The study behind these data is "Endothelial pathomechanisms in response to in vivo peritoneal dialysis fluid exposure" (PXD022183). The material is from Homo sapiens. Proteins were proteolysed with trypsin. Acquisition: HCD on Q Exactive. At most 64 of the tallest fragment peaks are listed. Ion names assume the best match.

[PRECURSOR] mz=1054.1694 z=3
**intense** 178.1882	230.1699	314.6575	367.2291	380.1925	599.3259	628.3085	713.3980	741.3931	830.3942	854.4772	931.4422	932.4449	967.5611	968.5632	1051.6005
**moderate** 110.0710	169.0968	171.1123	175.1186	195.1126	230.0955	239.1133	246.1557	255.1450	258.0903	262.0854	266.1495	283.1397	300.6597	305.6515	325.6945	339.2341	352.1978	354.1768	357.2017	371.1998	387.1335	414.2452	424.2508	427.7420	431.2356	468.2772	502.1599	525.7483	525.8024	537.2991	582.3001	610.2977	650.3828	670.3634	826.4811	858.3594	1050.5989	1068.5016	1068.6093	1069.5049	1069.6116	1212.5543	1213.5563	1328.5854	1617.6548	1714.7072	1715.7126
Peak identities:
175.1186	y1 +R
246.1557	y2 +A
431.2356	y4 +GQ
599.3259	y6 +PA
670.3634	y7 +A
830.3942	y8 +C(cam)
931.4422	y9 +T
1068.5016	y10 +H
1212.5543	y12 +GS
367.2291	b1 +(tmt)-H
468.2772	b2 +T
628.3085	b3 +C(cam)
314.6575	b3++
741.3931	b4 +I
371.1998	b4++
854.4772	b5 +L
427.7420	b5++
967.5611	b6 +I
1068.6093	b7 +T
582.3001	y6-NH3
525.7483	y10-H2O++
610.2977	b3-H2O
305.6515	b3-H2O++
1050.5989	b7-H2O
525.8024	b7-H2O++
339.2341	a1
713.3980	a4
826.4811	a5
169.0968	internal PA
195.1126	internal PP
230.0955	internal PC(cam)-CO
239.1133	internal HT
258.0903	internal PC(cam)
262.0854	internal TC(cam)
266.1495	internal PPA
283.1397	internal PAN
354.1768	internal PAGQ
380.1925	internal PPAN
387.1335	internal PC(cam)E
502.1599	internal PC(cam)ED
110.0710	immonium H
230.1699	whole tag
932.4449	y9 isotope
968.5632	b6 isotope
1051.6005	b7-H2O isotope
1069.5049	y10 isotope
1069.6116	b7 isotope
1213.5563	y12 isotope
Hits:
#1 (tmt)-HTC(cam)ILITPPANPC(cam)EDGSHTC(cam)APAGQAR [99%]
Mods: a TMT 6/10/11-plex tag on the N-terminus, carbamidomethylation on C3, carbamidomethylation on C13 and carbamidomethylation on C20
Theoretical neutral mass: 3159.4851 Da
Error: +0.4 ppm
Organism: Homo sapiens
Order taken from the database: P8-D15, G16-S17, P22-A23, G24-Q25